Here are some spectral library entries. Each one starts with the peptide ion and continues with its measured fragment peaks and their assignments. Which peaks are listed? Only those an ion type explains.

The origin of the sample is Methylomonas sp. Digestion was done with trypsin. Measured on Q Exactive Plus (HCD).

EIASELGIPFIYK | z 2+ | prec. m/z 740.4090
[102.055,12] = a1
[120.081,14] = immonium F
[129.102,10] = y1-H2O
[136.076,11] = immonium Y
[141.066,11] = int(AS-H2O)
[147.113,15] = y1
[159.076,8] = int(AS)
[199.072,18] = int(SE-H2O)
[215.139,100] = a2
[217.082,10] = int(SE)
[217.133,11] = int(PF-CO)
[225.123,14] = b2-H2O
[243.134,31] = b2
[245.129,43] = int(PF)
[268.165,8] = int(GIP)
[270.108,12] = int(ASE-H2O)
[288.119,7] = int(ASE)
[296.161,15] = b3-H2O
[310.177,28] = y2
[314.172,7] = b3
[358.213,37] = int(IPF)
[383.193,10] = b4-H2O
[415.234,9] = int(GIPF)
[423.260,16] = y3
[512.236,7] = b5-H2O
[521.277,7] = int(PFIY)
[667.382,98] = y5
[837.490,23] = y7
[950.572,14] = y8
[1166.655,7] = y10
How sure: 99%

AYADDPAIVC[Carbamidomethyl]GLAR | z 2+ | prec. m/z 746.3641
[136.076,58] = immonium Y
[141.102,6] = int(PA-CO)
[159.076,4] = int(AD-CO)
[169.097,14] = int(PA)
[175.119,16] = y1
[187.071,6] = int(AD)
[207.113,84] = a2
[235.108,52] = b2
[246.156,4] = y2
[282.181,8] = int(PAI)
[284.125,5] = int(DPA)
[302.098,9] = int(ADD)
[306.145,8] = b3
[350.135,5] = int(YAD)
[399.152,4] = int(ADDP)
[416.262,9] = y4
[465.160,5] = int(YADD)
[478.770,6] = y9^2+
[576.292,22] = y5
[675.361,41] = y6
[788.444,19] = y7
[859.482,15] = y8
[956.534,100] = y9
[1071.562,13] = y10
[1186.589,13] = y11
[1257.626,14] = y12
How sure: 99%

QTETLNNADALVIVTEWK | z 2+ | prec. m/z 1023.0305
[101.071,22] = a1
[102.055,23] = immonium E
[129.103,20] = y1-H2O
[147.113,22] = y1
[159.092,38] = immonium W
[202.119,16] = a2
[212.103,39] = b2-H2O
[213.087,58] = b2-NH3
[230.114,44] = b2
[231.097,30] = int(TE)
[333.192,100] = y2
[341.146,32] = b3-H2O
[342.128,19] = b3-NH3
[359.157,17] = b3
[399.223,20] = int(DALV)
[442.193,36] = b4-H2O
[443.178,52] = b4-NH3
[444.228,23] = y3-H2O
[460.203,20] = b4
[462.237,20] = y3
[563.283,97] = y4
[662.352,84] = y5
[775.435,80] = y6
[855.392,18] = b8-NH3
[874.505,37] = y7
[987.589,20] = y8
[1058.631,26] = y9
[1153.551,17] = b11-H2O
[1173.653,38] = y10
[1244.688,28] = y11
[1358.740,19] = y12
[1472.777,32] = y13
How sure: 99%